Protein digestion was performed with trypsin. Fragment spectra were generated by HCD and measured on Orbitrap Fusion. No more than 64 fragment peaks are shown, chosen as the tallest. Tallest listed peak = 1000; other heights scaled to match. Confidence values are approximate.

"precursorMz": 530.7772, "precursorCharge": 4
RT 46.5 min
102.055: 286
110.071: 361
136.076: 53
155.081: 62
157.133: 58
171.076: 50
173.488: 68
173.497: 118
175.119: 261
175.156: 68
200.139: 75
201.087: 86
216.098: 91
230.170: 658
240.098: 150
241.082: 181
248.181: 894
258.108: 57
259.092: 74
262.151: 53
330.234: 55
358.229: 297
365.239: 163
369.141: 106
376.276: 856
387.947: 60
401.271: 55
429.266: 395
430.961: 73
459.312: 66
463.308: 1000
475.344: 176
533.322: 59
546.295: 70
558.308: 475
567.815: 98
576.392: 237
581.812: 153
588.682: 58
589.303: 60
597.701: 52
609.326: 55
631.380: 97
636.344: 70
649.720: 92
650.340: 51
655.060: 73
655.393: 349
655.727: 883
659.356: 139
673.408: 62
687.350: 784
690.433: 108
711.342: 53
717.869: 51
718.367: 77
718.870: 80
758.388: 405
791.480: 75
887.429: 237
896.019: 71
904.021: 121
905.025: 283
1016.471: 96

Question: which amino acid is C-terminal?
Lysine, written K.

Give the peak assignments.
y1 (376.276) | y2 (463.308) | y3 (576.392) | y4 (690.433) | y5 (791.480) | b1 (358.229) | b2 (429.266) | b3 (558.308) | b4 (687.350) | b5 (758.388) | b6 (887.429) | b7 (1016.471) | y4-NH3 (673.408) | a1 (330.234) | a2 (401.271) | a4 (659.356) | internal AE (201.087) | internal NT (216.098) | internal EQ-H2O (240.098) | internal EE-H2O (241.082) | internal EQ (258.108) | internal EE (259.092) | imm E (102.055) | cleaved tag (230.170)

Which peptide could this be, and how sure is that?
[TMT6plex]-QAEEAEEQANTNLSK[TMT6plex] (confidence 0.99)

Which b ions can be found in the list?
b1, b2, b3, b4, b5, b6 and b7.